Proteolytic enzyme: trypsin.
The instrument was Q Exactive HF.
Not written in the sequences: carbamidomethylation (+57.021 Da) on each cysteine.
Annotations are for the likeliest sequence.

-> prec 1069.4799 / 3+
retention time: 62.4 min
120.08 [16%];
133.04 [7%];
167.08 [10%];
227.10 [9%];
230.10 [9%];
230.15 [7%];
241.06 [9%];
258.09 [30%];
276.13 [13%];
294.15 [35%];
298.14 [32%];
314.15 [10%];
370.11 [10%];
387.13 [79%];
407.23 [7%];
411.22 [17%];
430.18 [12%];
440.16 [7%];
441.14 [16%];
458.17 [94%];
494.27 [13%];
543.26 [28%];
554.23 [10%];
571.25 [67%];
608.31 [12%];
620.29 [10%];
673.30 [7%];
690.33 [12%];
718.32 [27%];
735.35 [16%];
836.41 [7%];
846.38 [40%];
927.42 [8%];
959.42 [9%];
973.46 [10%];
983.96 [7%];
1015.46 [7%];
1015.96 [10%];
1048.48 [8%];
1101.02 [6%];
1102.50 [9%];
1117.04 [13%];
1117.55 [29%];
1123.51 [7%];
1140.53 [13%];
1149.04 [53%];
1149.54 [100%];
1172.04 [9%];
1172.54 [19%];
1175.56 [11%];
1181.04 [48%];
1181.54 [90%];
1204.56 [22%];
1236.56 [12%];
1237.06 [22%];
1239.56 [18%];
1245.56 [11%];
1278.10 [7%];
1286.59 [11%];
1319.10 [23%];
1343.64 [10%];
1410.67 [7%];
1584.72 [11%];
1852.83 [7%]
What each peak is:
294.15  y2 +M[Oxidation]K
407.23  y3 +I
494.27  y4 +S
608.31  y5 +N
973.46  y8 +TTY
1102.50  y9 +E
1239.56  y10 +H
620.29  y10++
1237.06  y22++
1410.67  y25++ +SLF
258.09  b2 +CP
387.13  b3 +E
959.42  b8
230.15  y2-CH4SO
133.04  a1
230.10  a2
120.08  immonium F
ID: CPESLFQPSFLGMESTGVHETTYNSIM[Oxidation]K [0.90]
PTMs: oxidation on M27 | Elemental formula: C139H212N34O47S3 | Calculated monoisotopic mass: 3205.4406 Da | Share of listed intensity explained: 23% | Bonds covered: 11 of 27 | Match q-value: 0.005 | Precursor neutral mass: 3205.418 Da